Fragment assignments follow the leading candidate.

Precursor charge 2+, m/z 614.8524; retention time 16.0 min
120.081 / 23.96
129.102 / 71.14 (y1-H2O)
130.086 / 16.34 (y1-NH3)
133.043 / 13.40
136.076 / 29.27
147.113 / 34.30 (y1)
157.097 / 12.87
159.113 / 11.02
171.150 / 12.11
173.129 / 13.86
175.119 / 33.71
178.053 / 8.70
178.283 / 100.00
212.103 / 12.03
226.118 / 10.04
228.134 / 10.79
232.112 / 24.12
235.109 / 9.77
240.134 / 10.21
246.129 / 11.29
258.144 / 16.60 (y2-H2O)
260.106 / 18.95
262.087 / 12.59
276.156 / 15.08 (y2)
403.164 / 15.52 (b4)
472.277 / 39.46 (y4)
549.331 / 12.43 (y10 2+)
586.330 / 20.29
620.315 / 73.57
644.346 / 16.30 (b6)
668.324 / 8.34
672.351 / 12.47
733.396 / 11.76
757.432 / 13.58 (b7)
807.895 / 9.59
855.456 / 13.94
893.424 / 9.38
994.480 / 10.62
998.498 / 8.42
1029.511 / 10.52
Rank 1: MGVDKIIPVEK
Assignment confidence: very strong, 99%
Mass error: +0.4 ppm | Share of listed intensity explained: 31% | Cleavages seen: 6 of 10 | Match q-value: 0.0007 | From protein: Microtubule-associated protein RP/EB family member 3 (Mapre3, Q6PER3) | Residues: 85-95 | Species: Mus musculus | Measured neutral mass: 1227.690 Da

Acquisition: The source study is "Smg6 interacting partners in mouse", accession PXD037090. Sampled organism(s): Mus musculus. Sample details: material: chromatoid body from testis; genotype: control (Smg6 floxed, Ngn3-Cre negative); extract: DDX4 immunoprecipitation (chromatoid body isolation). Proteins were digested with trypsin. Recorded with HCD fragmentation (instrument: LTQ Orbitrap Elite).